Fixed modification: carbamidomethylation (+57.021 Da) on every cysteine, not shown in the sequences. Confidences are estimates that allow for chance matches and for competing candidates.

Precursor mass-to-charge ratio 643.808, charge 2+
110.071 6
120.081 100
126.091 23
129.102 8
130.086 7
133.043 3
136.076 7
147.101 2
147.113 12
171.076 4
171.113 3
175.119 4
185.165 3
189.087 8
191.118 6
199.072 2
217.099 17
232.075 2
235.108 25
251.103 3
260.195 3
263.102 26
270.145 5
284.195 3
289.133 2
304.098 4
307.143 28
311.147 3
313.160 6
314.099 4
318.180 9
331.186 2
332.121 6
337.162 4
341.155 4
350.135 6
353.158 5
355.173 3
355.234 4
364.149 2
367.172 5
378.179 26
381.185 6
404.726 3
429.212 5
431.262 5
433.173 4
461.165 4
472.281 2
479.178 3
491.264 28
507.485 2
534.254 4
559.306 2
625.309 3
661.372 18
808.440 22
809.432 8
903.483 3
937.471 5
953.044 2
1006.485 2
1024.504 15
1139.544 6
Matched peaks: y1 +K = 147.113, y2 +C = 307.143, y3 +A = 378.179, y4 +L = 491.264, y5 +K(+42.01) = 661.372, y5++ = 331.186, y6 +F = 808.440, y6++ = 404.726, y7 +E = 937.471, y8 +S = 1024.504, y9 +D = 1139.544, b2 +FD = 263.102, b3 +S = 350.135, b4 +E = 479.178, y1-H2O = 129.102, y1-NH3 = 130.086, y2-H2O = 289.133, y8-H2O = 1006.485, b3-H2O = 332.121, b4-H2O = 461.165, a2 = 235.108, internal AC = 232.075, internal K(+42.01)L = 284.195, internal FK(+42.01) = 318.180, internal K(+42.01)LA = 355.234, internal SEF = 364.149, internal FK(+42.01)L = 431.262, internal SEFK(+42.01) = 534.254, F immonium = 120.081, K(ac)-NH3 immonium = 126.091, C(cam) immonium = 133.043
Match: FDSEFK(+42.01)LACK
Estimated probability: 99%
Mods: acetylation on K6
Calculated mass: 1285.6013 Da
Intensity explained: 74%
Organism: Homo sapiens
Precursor neutral mass: 1285.601 Da
Termini: one end was not made by the enzyme

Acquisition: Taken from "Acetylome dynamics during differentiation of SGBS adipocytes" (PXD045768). The specimen is from Homo sapiens. Conditions of this sample: strain: SGBS; material: differentiating adipocytes (cells); treatment: adipogenic differentiation; extract: acetyl-lysine immunoaffinity enriched peptides. Cleavage enzyme: trypsin. The experiment used Q Exactive HF as its mass spectrometer.